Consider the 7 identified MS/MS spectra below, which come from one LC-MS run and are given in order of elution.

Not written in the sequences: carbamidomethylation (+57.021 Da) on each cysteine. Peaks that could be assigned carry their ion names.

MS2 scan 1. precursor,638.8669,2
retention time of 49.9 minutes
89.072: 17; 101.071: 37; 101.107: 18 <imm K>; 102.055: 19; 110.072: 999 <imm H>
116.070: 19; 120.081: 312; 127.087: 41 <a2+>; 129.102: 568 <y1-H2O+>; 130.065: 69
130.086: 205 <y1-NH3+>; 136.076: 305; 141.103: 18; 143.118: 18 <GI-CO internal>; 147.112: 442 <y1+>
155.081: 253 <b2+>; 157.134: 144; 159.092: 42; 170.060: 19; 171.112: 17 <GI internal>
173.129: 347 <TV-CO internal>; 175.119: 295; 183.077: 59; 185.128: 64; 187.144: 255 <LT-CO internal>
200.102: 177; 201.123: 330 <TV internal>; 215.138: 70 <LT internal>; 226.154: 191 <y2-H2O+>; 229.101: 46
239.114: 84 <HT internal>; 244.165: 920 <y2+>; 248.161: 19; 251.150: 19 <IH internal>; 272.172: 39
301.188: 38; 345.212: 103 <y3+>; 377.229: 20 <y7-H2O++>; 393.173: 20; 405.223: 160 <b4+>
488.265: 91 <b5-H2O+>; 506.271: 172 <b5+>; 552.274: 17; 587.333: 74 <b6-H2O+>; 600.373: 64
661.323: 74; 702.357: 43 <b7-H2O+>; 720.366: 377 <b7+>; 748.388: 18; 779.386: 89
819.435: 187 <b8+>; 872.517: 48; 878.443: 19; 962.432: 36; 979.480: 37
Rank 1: [+26.0157]-AGIHTVDVLTPK
Estimated confidence: 90%
Calculated monoisotopic mass: 1275.7187 Da

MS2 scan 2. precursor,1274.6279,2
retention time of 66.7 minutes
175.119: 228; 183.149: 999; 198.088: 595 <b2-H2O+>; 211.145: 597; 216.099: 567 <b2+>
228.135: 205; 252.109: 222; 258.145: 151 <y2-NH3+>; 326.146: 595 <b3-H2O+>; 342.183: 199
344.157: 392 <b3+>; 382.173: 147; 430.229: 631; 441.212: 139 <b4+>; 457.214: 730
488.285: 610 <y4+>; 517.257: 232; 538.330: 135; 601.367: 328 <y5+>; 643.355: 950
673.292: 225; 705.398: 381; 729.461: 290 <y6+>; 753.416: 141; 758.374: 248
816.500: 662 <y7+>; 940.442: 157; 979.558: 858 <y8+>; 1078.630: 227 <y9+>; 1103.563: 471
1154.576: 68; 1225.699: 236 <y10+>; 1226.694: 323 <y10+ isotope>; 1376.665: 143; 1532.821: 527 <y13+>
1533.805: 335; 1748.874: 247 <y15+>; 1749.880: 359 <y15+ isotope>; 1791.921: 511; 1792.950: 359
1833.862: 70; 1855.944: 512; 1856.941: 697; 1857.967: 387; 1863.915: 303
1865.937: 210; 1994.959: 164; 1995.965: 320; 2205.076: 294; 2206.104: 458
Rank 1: NTQPIMNTN[+0.9840]GSYFVYSKLNVQK isolated at M+1
Estimated confidence: 85%
Elemental formula: C113H175N29O36S
Calculated monoisotopic mass: 2546.2475 Da

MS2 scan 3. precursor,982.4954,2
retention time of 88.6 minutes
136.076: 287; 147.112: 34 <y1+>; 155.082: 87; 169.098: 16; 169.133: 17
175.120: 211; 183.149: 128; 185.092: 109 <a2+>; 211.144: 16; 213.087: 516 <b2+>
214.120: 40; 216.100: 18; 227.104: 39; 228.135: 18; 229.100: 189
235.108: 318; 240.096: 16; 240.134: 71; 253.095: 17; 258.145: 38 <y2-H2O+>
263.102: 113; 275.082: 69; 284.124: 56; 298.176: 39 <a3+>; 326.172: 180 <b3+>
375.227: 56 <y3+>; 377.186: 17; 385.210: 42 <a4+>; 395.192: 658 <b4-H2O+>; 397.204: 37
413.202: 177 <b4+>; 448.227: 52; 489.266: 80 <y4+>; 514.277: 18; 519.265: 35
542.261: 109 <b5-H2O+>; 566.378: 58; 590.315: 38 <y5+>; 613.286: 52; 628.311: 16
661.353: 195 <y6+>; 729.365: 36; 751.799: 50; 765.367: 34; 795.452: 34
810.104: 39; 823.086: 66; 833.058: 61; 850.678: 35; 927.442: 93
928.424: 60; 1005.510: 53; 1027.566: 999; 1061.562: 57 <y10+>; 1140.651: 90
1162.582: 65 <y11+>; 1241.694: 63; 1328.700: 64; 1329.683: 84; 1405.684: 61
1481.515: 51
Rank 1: [+26.0157]-EGLSFLETSALEATNVEK
Estimated confidence: 90%
Calculated monoisotopic mass: 1962.9786 Da

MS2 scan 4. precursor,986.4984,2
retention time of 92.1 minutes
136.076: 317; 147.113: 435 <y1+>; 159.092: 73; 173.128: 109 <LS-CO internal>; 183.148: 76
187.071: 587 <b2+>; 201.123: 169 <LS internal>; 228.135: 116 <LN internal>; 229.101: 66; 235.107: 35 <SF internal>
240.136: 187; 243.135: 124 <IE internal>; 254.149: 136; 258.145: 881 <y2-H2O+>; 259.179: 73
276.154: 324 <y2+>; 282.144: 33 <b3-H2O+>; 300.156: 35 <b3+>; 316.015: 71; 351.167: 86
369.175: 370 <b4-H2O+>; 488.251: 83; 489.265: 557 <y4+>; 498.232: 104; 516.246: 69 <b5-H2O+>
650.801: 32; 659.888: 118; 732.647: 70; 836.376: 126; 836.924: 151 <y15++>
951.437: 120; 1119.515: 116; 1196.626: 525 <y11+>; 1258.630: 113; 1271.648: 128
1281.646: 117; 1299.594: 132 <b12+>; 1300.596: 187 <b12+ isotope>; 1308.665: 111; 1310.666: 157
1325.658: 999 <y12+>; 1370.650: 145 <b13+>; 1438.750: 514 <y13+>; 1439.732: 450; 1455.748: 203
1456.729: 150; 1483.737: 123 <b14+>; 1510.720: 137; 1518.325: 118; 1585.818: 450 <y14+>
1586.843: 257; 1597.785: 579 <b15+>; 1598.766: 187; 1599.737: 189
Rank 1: EGLSFIETSALEALNVEK and a sodium ion in place of a proton (+21.982 Da), position not fixed by the fragments
Estimated confidence: 90%

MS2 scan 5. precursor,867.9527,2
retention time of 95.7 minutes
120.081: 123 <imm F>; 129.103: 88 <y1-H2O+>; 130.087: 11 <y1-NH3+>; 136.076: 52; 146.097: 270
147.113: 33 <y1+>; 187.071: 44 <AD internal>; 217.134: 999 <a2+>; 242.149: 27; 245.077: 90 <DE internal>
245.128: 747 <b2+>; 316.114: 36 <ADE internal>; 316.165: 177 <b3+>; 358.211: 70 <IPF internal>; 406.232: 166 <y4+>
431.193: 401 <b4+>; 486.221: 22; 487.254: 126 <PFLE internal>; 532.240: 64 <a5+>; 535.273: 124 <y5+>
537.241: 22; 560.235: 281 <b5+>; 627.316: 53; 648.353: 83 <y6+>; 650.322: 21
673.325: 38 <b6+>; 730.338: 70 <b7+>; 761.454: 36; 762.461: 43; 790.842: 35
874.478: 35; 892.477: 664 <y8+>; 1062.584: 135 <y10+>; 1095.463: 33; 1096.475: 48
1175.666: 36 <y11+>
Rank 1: [+26.0157]-AFADELGIPFLETSAK
Estimated confidence: 90%
Calculated monoisotopic mass: 1733.8876 Da

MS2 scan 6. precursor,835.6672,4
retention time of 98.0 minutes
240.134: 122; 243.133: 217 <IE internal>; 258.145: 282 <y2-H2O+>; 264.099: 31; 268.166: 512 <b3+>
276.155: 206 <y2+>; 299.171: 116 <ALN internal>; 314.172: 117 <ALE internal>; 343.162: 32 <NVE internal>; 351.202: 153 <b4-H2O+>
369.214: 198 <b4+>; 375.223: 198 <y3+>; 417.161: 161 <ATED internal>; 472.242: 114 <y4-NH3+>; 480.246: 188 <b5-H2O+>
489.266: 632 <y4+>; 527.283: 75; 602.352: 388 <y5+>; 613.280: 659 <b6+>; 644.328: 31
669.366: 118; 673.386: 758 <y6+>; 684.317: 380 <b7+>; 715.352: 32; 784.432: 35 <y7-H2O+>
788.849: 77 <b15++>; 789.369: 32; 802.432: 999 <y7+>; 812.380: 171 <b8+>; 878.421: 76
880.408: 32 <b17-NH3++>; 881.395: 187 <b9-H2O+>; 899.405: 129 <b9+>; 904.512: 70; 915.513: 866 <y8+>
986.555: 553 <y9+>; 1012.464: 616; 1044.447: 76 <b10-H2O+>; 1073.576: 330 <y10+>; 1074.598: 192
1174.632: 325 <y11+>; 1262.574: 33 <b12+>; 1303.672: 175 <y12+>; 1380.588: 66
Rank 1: [+26.0157]-AVATEDAQSYAEKEGLSFIETSALEALNVEK
Estimated confidence: 90%
Calculated monoisotopic mass: 3338.6406 Da

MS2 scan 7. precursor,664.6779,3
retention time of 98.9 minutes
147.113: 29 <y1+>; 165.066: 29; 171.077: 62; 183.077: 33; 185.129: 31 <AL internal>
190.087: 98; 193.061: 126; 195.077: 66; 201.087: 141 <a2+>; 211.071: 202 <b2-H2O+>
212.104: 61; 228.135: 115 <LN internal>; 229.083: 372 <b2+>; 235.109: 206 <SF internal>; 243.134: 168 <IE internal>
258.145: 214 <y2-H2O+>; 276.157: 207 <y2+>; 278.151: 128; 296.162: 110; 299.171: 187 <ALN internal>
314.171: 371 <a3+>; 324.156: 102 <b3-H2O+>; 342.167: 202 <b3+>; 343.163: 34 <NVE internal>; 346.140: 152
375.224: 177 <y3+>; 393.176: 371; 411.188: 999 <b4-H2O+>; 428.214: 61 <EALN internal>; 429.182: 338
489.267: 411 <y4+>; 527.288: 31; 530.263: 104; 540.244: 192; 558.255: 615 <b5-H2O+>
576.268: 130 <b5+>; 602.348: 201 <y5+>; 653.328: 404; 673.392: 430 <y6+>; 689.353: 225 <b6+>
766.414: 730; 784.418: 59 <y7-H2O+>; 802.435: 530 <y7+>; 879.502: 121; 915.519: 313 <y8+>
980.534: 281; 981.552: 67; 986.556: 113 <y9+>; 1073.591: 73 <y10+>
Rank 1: [+42.0106]-EGLSFIETSALEALNVEK
Estimated confidence: 90%
Elemental formula: C88H142N20O32
Calculated monoisotopic mass: 1991.0099 Da

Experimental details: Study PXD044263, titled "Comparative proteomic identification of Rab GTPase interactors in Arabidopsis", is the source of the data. Source species: Arabidopsis thaliana. Sample details: strain: Col-0; material: roots; treatment: naphthyl acetic acid; dose: 5 µM; time: 3 days after treatment (17 days growth); medium: 0.3x Murashige and Skoog, 1% sucrose, liquid; extract: anti-GFP co-immunoprecipitation of crosslinked microsomes. The proteins underwent trypsin digestion. Run on Q Exactive.